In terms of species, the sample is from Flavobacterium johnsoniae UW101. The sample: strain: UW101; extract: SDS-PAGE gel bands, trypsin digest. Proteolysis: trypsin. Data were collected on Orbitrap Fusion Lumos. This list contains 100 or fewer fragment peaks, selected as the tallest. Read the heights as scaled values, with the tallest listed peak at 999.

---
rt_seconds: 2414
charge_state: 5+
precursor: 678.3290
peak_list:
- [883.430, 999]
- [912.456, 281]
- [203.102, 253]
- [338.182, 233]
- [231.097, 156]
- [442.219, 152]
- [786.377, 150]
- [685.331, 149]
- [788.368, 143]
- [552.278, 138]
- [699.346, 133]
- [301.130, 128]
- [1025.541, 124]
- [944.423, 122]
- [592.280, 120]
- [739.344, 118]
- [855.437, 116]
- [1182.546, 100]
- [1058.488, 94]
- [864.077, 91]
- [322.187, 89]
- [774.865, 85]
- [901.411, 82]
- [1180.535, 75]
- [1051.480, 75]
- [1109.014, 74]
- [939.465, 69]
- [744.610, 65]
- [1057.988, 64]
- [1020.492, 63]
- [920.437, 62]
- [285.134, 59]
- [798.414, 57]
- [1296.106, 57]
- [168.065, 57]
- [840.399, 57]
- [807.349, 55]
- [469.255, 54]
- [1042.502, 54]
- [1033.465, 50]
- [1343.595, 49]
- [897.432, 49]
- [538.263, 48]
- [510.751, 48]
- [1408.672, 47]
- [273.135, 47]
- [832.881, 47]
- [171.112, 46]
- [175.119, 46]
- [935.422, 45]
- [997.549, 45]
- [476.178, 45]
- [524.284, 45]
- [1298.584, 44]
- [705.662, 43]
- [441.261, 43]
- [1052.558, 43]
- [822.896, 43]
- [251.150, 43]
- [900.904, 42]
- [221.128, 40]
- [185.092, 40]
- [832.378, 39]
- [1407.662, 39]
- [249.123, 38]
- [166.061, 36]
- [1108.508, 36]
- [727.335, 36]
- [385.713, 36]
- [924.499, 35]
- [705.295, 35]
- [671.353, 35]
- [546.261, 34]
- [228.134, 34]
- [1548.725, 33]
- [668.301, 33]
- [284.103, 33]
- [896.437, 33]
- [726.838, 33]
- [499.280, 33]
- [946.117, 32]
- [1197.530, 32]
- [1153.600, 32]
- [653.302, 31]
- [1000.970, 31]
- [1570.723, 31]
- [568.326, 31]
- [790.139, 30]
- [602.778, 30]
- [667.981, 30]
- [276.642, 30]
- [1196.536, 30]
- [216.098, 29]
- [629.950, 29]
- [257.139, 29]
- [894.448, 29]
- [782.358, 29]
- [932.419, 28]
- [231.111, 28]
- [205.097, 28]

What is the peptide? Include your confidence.
TEALHFVGGIFTNLSHDHLDYHPTFAEYR [99%]

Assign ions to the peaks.
int. GI (171.112); y1+ (175.119); a2+ (203.102); int. TN (216.098); int. FT-CO (221.128); int. NL (228.134); b2+ (231.097); int. FT-H2O (231.111); int. FT (249.123); int. LH (251.150); int. HF-CO (257.139); int. YH-CO (273.135); b5++ (276.642); int. HF (285.134); int. YH (301.130); int. ALH (322.187); y2+ (338.182); y7++ (442.219); int. ALHF (469.255); y8++ (510.751); a5+ (524.284); y4+ (538.263); b5+ (552.278); y9++ (592.280); y15+++ (629.950); y5-NH3+ (668.301); a6+ (671.353); y5+ (685.331); b6+ (699.346); y17+++ (705.662); y18+++ (739.344); y12++ (774.865); y6+ (786.377); y19+++ (788.368); b7+ (798.414); y13++ (832.378); y13++ 13C (832.881); b8+ (855.437); y22+++ (864.077); y7+ (883.430); b9-H2O+ (894.448); y14++ (900.904); y14++ 13C (901.411); b9+ (912.456); y15-H2O++ (935.422); y15++ (944.423); y24+++ (946.117); a10+ (997.549); y16++ (1000.970); y8+ (1020.492); b10+ (1025.541); y17++ (1057.988); y17++ 13C (1058.488); y18++ (1108.508); y18++ 13C (1109.014); y10+ (1298.584); y12+ (1548.725)